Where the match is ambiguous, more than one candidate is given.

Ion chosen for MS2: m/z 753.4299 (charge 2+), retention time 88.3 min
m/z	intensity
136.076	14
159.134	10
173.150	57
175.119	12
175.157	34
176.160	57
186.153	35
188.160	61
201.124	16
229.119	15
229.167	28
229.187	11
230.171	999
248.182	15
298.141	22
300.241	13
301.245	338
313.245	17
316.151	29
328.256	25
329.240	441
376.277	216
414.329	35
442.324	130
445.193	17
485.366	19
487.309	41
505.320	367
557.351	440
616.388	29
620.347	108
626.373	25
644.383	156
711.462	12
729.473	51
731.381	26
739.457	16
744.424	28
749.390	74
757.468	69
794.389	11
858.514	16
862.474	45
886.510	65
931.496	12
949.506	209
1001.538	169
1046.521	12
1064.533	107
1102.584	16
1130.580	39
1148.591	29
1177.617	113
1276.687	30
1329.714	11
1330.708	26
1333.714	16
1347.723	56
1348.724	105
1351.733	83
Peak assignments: 201.124 int SL, 229.119 int ID, 230.171 whole tag, 298.141 int IDS-H2O, 301.245 a1, 316.151 int IDS, 329.240 b1, 376.277 y1, 414.329 a2, 442.324 b2, 445.193 int DSLE, 487.309 y2-H2O, 505.320 y2, 557.351 b3, 616.388 a4, 620.347 y3, 626.373 b4-H2O, 644.383 b4, 729.473 a5, 731.381 y4-H2O, 739.457 b5-H2O, 744.424 prec-H2O^2, 749.390 y4, 757.468 b5, 858.514 a6, 862.474 y5, 886.510 b6, 931.496 y6-H2O, 949.506 y6, 1001.538 b7, 1046.521 y7-H2O, 1064.533 y7, 1102.584 a8, 1130.580 b8, 1177.617 y8
Candidates:
* [+229.1629]-VIDSLEDEK[+229.1629] [99%]
Mods: a TMT 6/10/11-plex tag on the N-terminus and a TMT 6/10/11-plex tag on K9
Explained intensity: 85%
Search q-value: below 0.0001
Taxon: Mus musculus
Precursor neutral mass: 1504.845 Da

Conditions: Species sampled: Mus musculus. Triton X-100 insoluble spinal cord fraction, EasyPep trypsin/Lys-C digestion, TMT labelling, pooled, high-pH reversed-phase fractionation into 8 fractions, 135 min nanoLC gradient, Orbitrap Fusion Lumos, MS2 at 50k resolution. Proteins were cut into peptides with trypsin. The measurements were made on Orbitrap Fusion Lumos.